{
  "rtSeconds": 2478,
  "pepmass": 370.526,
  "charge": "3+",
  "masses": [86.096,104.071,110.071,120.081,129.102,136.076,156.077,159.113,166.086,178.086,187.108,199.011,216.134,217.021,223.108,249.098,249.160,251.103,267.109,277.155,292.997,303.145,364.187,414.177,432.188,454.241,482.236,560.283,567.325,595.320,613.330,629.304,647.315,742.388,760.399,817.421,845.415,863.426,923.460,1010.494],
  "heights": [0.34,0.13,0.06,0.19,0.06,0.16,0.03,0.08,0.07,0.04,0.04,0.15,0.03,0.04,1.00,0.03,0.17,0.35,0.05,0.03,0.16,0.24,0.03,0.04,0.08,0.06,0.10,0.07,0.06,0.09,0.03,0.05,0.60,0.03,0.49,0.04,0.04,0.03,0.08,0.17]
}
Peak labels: [(166.086, "y1"), (303.145, "y2"), (432.188, "y3"), (560.283, "y4"), (647.315, "y5"), (760.399, "y6"), (923.460, "y7"), (1010.494, "y8"), (187.108, "b2"), (414.177, "y3-H2O"), (629.304, "y5-H2O"), (742.388, "y6-H2O"), (159.113, "a2"), (216.134, "internal SK"), (223.108, "internal SY-CO"), (249.098, "internal EH-H2O"), (249.160, "internal YI-CO"), (251.103, "internal SY"), (267.109, "internal EH"), (277.155, "internal YI"), (364.187, "internal SYI"), (482.236, "internal SKEH"), (86.096, "imm. L/I"), (110.071, "imm. H"), (120.081, "imm. F"), (136.076, "imm. Y")]
Sequence: VSYISKEHF
Match probability: 99%
Monoisotopic mass: 1108.5553 Da
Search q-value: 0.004
Protein: Small subunit processome component 20 homolog (UTP20, O75691)
Species: Homo sapiens
Precursor neutral mass: 1108.556 Da

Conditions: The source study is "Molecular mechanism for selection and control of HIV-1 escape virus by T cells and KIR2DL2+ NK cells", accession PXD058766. Species listed for the study: Homo sapiens and Human immunodeficiency virus 1. HLA class I-peptide complexes immunoprecipitated with W6/32 from infected cells, acid-eluted, RP-HPLC pre-fractionated into odd/even pools; nanoLC C18 60 min gradient, Q Exactive HF-X DDA, HCD. Conditions of this sample: strain: CD4.221-C*12:02; material: B lymphoblastoid cells; treatment: HIV-1 NL4-3 PolV472A infection; genotype: virus Pol V472A mutant; time: 3 days post infection; extract: HLA class I peptides (W6/32 immunoprecipitation); fraction: even fraction pool. No protease was added before measurement.